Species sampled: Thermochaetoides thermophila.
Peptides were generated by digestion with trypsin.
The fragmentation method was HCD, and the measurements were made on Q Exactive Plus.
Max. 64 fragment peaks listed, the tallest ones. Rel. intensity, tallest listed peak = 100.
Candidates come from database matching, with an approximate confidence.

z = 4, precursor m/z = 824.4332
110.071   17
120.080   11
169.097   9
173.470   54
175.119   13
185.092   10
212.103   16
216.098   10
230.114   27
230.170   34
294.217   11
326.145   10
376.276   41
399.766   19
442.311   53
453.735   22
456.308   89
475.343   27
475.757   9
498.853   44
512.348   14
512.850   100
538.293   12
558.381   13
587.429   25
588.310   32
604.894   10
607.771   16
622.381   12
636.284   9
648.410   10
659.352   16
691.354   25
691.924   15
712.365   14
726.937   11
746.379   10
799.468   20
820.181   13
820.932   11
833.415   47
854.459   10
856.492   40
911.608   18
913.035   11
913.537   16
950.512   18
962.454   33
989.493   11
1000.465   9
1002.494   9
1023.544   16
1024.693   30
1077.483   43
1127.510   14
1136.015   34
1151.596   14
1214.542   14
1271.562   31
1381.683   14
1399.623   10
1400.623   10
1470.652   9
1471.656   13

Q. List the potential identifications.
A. [+229.1629]-K[+229.1629]PNLIPSSSSQNLAQGHDESSAPSQTR (very strong, 99%)

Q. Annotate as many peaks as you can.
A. 512.850 = b5²⁺, 456.308 = b4²⁺, 833.415 = y8, 1077.483 = y10, 856.492 = b12²⁺, 1136.015 = y22²⁺, 230.170 = cleaved tag, 962.454 = y9, 588.310 = y5, 1271.562 = y12, 1024.693 = b5, 230.114 = internal-QT, 587.429 = b1, 799.468 = b11²⁺, 399.766 = b3²⁺, 911.608 = b4, 110.071 = imm H, 212.103 = internal-PN, 659.352 = y6, 913.537 = b13²⁺ isotope, 607.771 = y11²⁺, 691.924 = b9²⁺, 1127.510 = y22-NH3²⁺, 1214.542 = y11, 1471.656 = y14 isotope, 175.119 = y1, 820.181 = parent-NH3⁴⁺, 913.035 = b13²⁺, 294.217 = b1²⁺, 185.092 = internal-PS, 1400.623 = y13 isotope, 746.379 = y7, 604.894 = b7²⁺, 1399.623 = y13, 648.410 = b8²⁺, 216.098 = internal-SQ, 636.284 = y12²⁺, 1470.652 = y14, 169.097 = internal-AP, 1000.465 = y19²⁺

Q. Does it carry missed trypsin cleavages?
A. Zero missed sites.

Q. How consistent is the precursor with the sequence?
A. Using the theoretical m/z of 824.4324, one obtains an error of +0.9 ppm.

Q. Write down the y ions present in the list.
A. y1, y5, y6, y7, y8, y9, y10, y11, y12, y13, y14, y19 and y22.

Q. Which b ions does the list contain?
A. b1, b3, b4, b5, b7, b8, b9, b11, b12 and b13.